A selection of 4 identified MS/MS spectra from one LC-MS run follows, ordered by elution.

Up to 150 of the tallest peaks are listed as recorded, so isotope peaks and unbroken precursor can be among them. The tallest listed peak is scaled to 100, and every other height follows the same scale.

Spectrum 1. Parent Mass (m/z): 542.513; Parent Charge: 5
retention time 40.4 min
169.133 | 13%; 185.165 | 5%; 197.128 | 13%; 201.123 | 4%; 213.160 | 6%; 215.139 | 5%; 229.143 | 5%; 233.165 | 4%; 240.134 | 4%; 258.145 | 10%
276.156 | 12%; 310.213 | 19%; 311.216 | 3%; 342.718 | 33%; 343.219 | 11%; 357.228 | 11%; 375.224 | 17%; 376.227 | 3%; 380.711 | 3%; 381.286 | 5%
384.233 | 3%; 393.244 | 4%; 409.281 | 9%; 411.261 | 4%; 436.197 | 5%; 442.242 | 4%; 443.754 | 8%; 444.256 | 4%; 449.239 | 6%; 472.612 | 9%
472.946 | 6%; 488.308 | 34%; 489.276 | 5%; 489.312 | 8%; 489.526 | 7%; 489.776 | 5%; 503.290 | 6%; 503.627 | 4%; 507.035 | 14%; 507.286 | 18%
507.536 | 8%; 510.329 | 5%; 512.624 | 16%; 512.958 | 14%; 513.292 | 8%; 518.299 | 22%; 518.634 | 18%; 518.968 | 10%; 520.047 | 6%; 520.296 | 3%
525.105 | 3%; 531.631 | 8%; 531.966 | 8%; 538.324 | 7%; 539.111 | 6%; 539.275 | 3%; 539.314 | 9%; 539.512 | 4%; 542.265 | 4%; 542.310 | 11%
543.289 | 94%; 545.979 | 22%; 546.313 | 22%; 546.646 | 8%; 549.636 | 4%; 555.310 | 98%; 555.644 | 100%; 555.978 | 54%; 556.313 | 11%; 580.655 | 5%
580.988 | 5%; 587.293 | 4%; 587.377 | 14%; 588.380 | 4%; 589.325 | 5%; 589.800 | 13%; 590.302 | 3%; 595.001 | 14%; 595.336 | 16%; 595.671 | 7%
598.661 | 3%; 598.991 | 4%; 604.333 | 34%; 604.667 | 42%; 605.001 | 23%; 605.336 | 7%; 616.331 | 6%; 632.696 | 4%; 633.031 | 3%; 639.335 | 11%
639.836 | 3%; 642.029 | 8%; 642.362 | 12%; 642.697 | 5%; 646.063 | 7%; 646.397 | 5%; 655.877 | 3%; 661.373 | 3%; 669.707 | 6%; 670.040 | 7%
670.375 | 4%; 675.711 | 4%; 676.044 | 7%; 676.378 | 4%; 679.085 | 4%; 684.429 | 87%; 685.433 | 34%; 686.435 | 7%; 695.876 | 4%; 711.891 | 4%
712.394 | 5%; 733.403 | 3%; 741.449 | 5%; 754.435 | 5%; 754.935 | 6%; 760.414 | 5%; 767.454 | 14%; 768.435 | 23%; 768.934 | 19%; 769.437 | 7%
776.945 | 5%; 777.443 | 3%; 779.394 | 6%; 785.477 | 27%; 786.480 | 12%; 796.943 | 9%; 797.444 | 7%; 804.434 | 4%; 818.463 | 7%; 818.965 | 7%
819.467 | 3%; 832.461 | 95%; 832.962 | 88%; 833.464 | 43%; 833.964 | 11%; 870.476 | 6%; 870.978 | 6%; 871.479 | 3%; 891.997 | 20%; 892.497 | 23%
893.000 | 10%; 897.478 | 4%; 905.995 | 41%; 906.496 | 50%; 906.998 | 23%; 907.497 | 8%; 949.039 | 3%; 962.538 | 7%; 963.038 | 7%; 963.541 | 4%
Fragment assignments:
- y2+ +EK, 276.156
- y3+ +V, 375.224
- y4+ +L, 488.308
- y5+ +V, 587.377
- y6+ +P, 684.429
- y6++, 342.718
- y7+ +T, 785.477
- y7++, 393.244
- b7+, 767.454
- b7++, 384.233
- b13++, 711.891
- b14++ +L, 768.435
- b14+++, 512.624
- b15++ +Q, 832.461
- b15+++, 555.310
- b16++ +F, 905.995
- b16+++, 604.333
- b17++ +L, 962.538
- b17+++, 642.029
- b18+++ +T, 675.711
- y2-H2O+, 258.145
- b8-H2O++, 443.754
- b16-NH3++, 897.478
- precursor-NH3^5, 539.111
- int(PV-CO), 169.133
- int(VL-CO), 185.165
- int(PV), 197.128
- int(VL), 213.160
- int(LT), 215.139
- int(PVL), 310.213
- int(PVLV), 409.281
- int(LTPV), 411.261
- int(PVLVE), 538.324
- int(PVL) iso1, 311.216
- y6++ iso1, 343.219
- y3+ iso1, 376.227
- b8-H2O++ iso1, 444.256
- y4+ iso1, 489.312
- b14+++ iso1, 512.958
- b14+++ iso2, 513.292
- precursor-NH3^5 iso1, 539.314
- precursor-NH3^5 iso2, 539.512
- b15+++ iso1, 555.644
- b15+++ iso2, 555.978
- b15+++ iso3, 556.313
- y5+ iso1, 588.380
- b16+++ iso1, 604.667
- b16+++ iso2, 605.001
- b16+++ iso3, 605.336
- b17+++ iso1, 642.362
- b17+++ iso2, 642.697
- b18+++ iso1, 676.044
- b18+++ iso2, 676.378
- y6+ iso1, 685.433
- y6+ iso2, 686.435
- b13++ iso1, 712.394
- b14++ iso1, 768.934
- b14++ iso2, 769.437
- y7+ iso1, 786.480
- b15++ iso1, 832.962
- b15++ iso2, 833.464
- b15++ iso3, 833.964
- b16++ iso1, 906.496
- b16++ iso2, 906.998
- b16++ iso3, 907.497
- b17++ iso1, 963.038
- b17++ iso2, 963.541
Rank 1: APQRVSKHYARGALQFLTPVLVEK (prob. 0.90)

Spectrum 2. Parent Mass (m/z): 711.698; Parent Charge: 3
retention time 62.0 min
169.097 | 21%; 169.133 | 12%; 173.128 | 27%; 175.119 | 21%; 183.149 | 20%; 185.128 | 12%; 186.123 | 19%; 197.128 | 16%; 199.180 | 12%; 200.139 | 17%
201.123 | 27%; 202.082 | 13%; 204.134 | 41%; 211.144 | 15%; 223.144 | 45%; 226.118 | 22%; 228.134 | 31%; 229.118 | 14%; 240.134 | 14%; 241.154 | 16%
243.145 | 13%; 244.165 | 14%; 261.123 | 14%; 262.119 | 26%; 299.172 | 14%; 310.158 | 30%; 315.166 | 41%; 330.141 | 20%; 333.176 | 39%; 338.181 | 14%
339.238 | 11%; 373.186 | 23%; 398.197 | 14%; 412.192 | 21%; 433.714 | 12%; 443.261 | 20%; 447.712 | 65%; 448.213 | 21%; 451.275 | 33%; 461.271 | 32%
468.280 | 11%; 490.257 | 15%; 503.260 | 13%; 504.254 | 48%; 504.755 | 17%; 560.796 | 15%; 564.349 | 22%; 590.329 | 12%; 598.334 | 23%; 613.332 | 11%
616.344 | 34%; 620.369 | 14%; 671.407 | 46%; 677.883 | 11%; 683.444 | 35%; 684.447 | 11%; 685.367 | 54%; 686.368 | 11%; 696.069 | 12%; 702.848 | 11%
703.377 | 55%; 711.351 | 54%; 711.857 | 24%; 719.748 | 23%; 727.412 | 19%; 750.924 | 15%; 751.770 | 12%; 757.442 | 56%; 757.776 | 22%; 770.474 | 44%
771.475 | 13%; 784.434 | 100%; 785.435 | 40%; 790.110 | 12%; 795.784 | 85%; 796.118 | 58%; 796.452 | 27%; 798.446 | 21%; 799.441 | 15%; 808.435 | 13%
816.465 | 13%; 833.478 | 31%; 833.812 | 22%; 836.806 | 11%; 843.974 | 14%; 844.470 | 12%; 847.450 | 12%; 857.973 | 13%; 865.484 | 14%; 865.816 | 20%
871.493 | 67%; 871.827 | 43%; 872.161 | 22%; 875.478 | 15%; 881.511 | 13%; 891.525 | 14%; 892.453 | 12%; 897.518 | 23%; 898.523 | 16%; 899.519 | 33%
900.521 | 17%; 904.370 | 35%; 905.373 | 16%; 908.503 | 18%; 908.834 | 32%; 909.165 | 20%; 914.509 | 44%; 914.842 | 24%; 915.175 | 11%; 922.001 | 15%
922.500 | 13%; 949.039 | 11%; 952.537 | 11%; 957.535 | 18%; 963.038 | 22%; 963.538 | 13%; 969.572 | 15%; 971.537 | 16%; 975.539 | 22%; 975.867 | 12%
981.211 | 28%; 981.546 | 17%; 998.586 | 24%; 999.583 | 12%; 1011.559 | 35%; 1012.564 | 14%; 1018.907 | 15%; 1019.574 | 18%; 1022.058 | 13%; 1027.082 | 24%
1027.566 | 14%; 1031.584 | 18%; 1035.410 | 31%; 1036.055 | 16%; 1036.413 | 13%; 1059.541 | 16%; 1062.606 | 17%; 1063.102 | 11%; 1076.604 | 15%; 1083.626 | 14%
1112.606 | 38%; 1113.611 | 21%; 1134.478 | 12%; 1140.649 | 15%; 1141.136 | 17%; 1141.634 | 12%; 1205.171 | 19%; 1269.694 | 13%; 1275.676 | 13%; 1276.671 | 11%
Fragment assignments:
- y1+ +R, 175.119
- y2+ +Y, 338.181
- y4+ +II, 564.349
- y5+ +Y, 727.412
- y6+ +G, 784.434
- y7+ +L, 897.518
- y8+ +N, 1011.559
- y9+ +T, 1112.606
- y10+ +Y, 1275.676
- b2+ +SN, 202.082
- b3+ +Q, 330.141
- b6+ +VAI, 613.332
- y6+ iso1, 785.435
- y7+ iso1, 898.523
- y8+ iso1, 1012.564
- y9+ iso1, 1113.611
- y10+ iso1, 1276.671
Rank 1: SNQVAINMYTNLGYIIYR (prob. 0.90)

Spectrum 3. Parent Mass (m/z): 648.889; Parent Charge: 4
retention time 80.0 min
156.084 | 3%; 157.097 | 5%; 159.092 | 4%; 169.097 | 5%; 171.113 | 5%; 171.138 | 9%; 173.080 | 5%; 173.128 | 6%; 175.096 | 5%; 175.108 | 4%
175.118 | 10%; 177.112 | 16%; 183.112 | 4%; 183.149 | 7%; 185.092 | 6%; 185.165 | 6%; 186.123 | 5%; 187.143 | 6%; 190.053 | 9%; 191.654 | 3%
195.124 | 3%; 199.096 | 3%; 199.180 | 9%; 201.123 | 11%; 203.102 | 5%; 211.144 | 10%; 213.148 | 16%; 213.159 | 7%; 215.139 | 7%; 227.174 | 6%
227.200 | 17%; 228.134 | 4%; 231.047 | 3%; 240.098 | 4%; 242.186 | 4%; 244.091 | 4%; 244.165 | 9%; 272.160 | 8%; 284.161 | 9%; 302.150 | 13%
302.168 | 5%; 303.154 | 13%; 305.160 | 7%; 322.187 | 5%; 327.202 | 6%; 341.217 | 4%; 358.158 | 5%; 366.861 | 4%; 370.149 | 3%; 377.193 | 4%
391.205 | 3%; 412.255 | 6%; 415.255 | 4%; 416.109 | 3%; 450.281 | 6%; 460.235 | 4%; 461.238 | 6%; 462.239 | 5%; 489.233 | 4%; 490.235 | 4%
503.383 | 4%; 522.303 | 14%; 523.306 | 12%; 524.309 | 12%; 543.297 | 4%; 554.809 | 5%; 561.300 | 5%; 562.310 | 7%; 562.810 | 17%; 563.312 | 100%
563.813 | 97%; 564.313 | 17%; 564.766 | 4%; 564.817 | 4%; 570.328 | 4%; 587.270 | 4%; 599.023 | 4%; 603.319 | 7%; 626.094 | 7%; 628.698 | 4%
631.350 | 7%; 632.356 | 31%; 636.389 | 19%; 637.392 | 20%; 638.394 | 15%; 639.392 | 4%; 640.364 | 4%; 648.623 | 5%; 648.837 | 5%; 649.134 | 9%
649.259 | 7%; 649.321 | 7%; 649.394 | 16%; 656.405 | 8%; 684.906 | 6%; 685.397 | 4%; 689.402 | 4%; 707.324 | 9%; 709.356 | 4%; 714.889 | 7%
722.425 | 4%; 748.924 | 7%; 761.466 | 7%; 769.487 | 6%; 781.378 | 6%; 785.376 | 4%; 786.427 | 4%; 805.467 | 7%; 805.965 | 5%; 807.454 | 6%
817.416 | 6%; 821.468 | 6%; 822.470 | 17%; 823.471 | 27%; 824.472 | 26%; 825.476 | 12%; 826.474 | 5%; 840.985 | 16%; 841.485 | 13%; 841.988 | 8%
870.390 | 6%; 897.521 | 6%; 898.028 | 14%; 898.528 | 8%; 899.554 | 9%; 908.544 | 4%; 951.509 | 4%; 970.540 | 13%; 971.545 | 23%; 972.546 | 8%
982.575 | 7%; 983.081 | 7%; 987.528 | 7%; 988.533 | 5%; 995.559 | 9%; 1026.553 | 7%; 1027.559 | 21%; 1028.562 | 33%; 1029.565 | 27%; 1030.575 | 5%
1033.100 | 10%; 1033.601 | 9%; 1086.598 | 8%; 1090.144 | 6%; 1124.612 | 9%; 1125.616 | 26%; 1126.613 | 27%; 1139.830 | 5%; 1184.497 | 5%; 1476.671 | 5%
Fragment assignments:
- y2+ +PK, 244.165
- y4+ +PA, 412.255
- y9+, 982.575
- y14++, 748.924
- y15++ +I, 805.467
- y16++ +A, 840.985
- y17++ +L, 897.521
- y20++ +TGL, 1033.100
- b2+ +TT, 203.102
- b3+ +V, 302.168
- b4+ +L, 415.255
- b2-H2O+, 185.092
- b3-H2O+, 284.161
- a2+, 175.108
- y15++ iso1, 805.965
- y16++ iso1, 841.485
- y16++ iso2, 841.988
- y20++ iso1, 1033.601
Rank 1: TTVLLTGLLAIEGSLKRTALEPAPK (prob. 0.90)

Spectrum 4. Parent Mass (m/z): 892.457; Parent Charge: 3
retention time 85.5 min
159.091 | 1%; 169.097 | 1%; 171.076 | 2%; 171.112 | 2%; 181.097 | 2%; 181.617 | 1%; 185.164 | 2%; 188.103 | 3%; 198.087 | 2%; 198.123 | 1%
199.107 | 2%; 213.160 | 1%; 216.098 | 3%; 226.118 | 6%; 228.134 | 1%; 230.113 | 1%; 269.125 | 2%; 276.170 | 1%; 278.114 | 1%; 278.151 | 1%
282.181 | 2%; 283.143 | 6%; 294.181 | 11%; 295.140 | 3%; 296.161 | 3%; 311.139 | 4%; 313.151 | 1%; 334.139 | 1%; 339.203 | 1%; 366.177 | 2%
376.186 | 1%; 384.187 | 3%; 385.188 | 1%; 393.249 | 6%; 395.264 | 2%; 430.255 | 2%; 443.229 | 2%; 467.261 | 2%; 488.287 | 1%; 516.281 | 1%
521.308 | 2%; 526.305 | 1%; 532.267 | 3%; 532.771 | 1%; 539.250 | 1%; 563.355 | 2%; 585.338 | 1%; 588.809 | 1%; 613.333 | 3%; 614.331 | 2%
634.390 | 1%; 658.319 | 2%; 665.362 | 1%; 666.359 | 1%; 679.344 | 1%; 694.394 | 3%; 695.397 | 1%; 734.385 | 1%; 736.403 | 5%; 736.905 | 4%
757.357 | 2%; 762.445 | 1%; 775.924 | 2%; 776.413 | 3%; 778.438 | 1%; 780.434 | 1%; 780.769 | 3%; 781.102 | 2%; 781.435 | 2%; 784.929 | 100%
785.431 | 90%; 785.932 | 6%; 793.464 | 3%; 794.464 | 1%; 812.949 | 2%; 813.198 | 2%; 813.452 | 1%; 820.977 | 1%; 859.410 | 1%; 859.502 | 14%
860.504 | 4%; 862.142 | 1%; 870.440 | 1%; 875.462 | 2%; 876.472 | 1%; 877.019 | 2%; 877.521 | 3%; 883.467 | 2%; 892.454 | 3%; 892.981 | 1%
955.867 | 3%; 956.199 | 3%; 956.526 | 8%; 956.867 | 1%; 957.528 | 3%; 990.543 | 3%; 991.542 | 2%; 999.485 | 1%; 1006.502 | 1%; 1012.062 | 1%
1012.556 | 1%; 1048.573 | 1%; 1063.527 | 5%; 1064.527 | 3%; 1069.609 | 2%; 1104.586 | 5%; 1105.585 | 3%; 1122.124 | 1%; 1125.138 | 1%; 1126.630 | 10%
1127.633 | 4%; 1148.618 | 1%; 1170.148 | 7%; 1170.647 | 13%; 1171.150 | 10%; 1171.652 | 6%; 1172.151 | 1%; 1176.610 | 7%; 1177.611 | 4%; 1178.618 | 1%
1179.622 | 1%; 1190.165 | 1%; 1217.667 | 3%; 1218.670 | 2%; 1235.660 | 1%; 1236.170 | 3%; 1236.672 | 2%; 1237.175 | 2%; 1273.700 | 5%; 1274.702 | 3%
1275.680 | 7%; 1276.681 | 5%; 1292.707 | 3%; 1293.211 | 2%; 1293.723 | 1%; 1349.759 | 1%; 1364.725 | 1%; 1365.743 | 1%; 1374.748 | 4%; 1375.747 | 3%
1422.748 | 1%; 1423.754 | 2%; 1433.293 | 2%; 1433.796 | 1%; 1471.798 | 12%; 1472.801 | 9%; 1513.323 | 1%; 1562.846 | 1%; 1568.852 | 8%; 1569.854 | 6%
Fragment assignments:
- y3+ +FVK, 393.249
- y4+ +Q, 521.308
- y5+ +L, 634.390
- y6+ +Q, 762.445
- y7+ +P, 859.502
- y7++, 430.255
- y8+ +M, 990.543
- y9+ +N, 1104.586
- y10+ +L, 1217.667
- y13+ +PTF, 1562.846
- b2+ +YF, 311.139
- b4+ +ID, 539.250
- b6+ +FA, 757.357
- b7+ +L, 870.440
- b8+ +E, 999.485
- a2+, 283.143
- precursor+++, 892.454
- y7+ iso1, 860.504
- y8+ iso1, 991.542
- y9+ iso1, 1105.585
- y10+ iso1, 1218.670
Rank 1: YFIDFALENPTFLNMPQLQFVK (prob. 0.85)

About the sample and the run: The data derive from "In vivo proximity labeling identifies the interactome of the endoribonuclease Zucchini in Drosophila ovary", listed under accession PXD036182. Biological source: Drosophila melanogaster. Sample details: material: ovary; genotype: transgenic Zucchini-TurboID; treatment: bait: Zucchini-TurboID; extract: streptavidin-enriched biotinylated peptides. Enzyme used for proteolysis: trypsin. The instrument in this experiment was Orbitrap Eclipse; ions were fragmented by HCD.